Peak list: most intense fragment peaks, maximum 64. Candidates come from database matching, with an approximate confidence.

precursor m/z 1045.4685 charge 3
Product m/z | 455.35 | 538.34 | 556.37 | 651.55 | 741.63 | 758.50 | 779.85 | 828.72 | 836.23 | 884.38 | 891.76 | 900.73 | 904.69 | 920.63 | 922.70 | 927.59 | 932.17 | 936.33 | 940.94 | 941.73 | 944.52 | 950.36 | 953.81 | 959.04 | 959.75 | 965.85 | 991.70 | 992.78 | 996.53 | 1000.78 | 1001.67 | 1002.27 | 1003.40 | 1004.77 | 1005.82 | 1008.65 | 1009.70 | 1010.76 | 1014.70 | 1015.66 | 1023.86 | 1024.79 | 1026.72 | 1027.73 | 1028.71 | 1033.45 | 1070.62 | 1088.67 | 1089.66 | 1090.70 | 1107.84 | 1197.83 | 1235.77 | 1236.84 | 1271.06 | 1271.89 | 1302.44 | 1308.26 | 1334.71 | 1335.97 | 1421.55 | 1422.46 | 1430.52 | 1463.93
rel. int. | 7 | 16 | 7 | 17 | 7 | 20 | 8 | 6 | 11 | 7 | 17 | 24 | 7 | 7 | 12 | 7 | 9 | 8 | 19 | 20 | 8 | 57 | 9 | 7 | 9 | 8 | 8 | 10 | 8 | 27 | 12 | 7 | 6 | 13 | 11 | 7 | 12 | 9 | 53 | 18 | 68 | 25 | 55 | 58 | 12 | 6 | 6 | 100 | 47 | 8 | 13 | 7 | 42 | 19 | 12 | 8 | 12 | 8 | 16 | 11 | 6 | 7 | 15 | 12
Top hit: EQ(deam)HTEDTVKDC(cam)VDIEVFPAGENTEDQK (confidence 0.75)
Neutral mass: 3133.384 Da
Peak assignments:
* 920.63 = y8
* 991.70 = y9
* 1088.67 = y10
* 1235.77 = y11
* 1334.71 = y12
* 1463.93 = y13
* 1197.83 = y21 2+
* 959.75 = y25 3+
* 741.63 = b6
* 950.36 = b16 2+
* 1023.86 = b17 2+
* 758.50 = b20 3+
* 1070.62 = y10-H2O
* 941.73 = b8 or b16-H2O 2+
* 1089.66 = y10 isotope
* 1236.84 = y11 isotope

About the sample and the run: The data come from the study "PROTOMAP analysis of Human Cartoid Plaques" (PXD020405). The sample was sourced from Homo sapiens. Cleaved with trypsin. Fragmentation mode: CID. Fragments were measured at unit resolution, so match them within 0.5 m/z.